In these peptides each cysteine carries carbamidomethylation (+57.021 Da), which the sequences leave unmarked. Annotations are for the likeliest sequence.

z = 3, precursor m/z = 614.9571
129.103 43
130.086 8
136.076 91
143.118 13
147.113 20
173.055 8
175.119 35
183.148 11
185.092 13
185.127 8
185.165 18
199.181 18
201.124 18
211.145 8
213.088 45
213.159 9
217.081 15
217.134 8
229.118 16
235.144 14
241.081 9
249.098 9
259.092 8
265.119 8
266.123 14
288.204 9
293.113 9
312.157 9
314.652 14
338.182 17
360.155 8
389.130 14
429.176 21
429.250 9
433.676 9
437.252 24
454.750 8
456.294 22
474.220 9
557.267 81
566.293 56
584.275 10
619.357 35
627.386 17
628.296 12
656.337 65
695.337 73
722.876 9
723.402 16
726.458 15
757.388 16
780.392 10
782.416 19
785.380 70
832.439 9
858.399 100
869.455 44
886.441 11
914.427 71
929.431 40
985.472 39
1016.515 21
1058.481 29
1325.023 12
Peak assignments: 136.076 Imm-Y, 173.055 internal GD, 175.119 y1, 201.124 internal DL-CO, 229.118 internal DL, 241.081 internal EE-H2O, 259.092 internal EE, 265.119 internal YE-CO, 293.113 internal YE, 338.182 y2, 437.252 y3, 557.267 b5, 566.293 y4, 656.337 b6, 695.337 y5, 757.388 a7, 785.380 b7, 858.399 y6, 914.427 b8, 929.431 y7, 985.472 b9, 1058.481 y8
Candidates:
  RDLGDVEEAYEEVYR (very high, 99%)
Mods: none; Monoisotopic mass: 1841.8432 Da; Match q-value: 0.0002

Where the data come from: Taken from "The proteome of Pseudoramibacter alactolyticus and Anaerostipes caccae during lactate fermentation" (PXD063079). Species in the dataset: Anaerostipes caccae and Pseudoramibacter alactolyticus. The peptides come from proteins digested with trypsin. The measurements used Q Exactive as the mass spectrometer and HCD for fragmentation.